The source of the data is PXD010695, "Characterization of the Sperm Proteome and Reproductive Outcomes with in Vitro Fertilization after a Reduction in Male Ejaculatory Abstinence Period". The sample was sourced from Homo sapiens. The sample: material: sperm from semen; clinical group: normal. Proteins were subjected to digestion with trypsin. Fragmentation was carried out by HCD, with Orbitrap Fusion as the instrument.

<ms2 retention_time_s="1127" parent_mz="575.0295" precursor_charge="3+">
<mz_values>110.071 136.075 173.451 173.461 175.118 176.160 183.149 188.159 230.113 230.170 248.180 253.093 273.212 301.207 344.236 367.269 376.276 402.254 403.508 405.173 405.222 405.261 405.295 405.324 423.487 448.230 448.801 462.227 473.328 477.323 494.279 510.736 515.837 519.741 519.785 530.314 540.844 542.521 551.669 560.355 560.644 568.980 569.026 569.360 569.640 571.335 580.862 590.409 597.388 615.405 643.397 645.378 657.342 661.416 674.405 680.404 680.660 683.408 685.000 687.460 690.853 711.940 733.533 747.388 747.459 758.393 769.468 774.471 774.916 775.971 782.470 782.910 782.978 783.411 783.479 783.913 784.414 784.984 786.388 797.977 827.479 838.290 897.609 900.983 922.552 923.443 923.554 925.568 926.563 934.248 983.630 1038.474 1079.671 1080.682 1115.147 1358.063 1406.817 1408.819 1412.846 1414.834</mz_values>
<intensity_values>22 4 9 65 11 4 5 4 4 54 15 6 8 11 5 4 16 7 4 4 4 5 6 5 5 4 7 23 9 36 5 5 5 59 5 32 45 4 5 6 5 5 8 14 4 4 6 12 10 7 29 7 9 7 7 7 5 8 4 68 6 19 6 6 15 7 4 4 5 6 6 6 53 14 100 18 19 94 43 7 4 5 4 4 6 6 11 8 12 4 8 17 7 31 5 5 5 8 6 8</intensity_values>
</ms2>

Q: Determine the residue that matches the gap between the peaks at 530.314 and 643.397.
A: A residue mass of 113.084, that of leucine or isoleucine (L/I), matches the observed gap of 113.083.

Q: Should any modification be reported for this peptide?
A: Yes. On the peptide: a TMT 6/10/11-plex tag on the N-terminus, a TMT 6/10/11-plex tag on K8 and a TMT 6/10/11-plex tag on K9.

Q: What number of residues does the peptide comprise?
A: It contains 9 residues.

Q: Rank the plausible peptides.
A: [TMT6plex]-ATQIPSYK[TMT6plex]K[TMT6plex]
Conf.: very high, 99%

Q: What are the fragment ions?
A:
m/z 376.276: y1
m/z 733.533: y2
m/z 367.269: y2^2
m/z 448.801: y3^2
m/z 983.630: y4
m/z 1080.682: y5
m/z 540.844: y5^2
m/z 597.388: y6^2
m/z 661.416: y7^2
m/z 711.940: y8^2
m/z 301.207: b1
m/z 402.254: b2
m/z 530.314: b3
m/z 643.397: b4
m/z 827.479: b6
m/z 674.405: b8^2
m/z 273.212: a1
m/z 615.405: a4
m/z 569.026: parent-H2O^3
m/z 136.075: imm(Y)
m/z 230.170: cleaved tag
m/z 569.360: parent-H2O^3+i

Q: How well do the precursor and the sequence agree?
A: Calculated m/z: 575.0289; error: +1.1 ppm.